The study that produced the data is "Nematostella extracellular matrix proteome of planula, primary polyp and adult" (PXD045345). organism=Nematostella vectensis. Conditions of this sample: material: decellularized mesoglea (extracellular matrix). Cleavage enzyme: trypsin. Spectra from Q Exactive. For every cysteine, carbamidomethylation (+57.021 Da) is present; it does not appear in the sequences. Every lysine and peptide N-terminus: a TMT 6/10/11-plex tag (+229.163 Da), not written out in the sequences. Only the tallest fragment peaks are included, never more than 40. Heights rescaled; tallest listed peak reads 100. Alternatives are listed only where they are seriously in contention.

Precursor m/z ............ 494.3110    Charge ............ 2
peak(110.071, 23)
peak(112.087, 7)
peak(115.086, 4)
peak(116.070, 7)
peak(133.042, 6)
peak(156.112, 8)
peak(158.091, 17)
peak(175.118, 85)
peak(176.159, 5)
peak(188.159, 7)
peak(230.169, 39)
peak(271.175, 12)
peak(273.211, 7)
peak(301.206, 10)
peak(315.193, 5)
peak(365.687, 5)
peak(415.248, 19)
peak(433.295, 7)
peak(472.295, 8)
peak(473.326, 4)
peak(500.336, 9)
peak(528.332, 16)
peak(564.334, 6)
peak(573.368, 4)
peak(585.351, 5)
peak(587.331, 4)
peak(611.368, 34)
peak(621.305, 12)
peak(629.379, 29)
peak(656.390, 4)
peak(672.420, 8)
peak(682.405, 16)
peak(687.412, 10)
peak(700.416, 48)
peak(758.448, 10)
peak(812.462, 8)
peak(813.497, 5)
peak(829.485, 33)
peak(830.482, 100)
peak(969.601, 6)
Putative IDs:
#1 ANITAIR 0.99
Modifications: only the fixed ones
Elemental formula: C40[13C]4H79N12[15N]O12
Precursor mass error: -0.1 ppm
Intensity explained: 57%
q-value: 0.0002
Measured neutral mass: 986.607 Da
Annotation:
imm. R-NH3	112.09
y1-NH3	158.09
y1	175.12
intact tag	230.17
y2-NH3	271.18
a1	273.21
b1	301.21
b2	415.25
a3	500.34
b3	528.33
y5	573.37
b4-H2O	611.37
b4	629.38
a5	672.42
b5-H2O	682.41
y6	687.41
b5	700.42
b6	813.50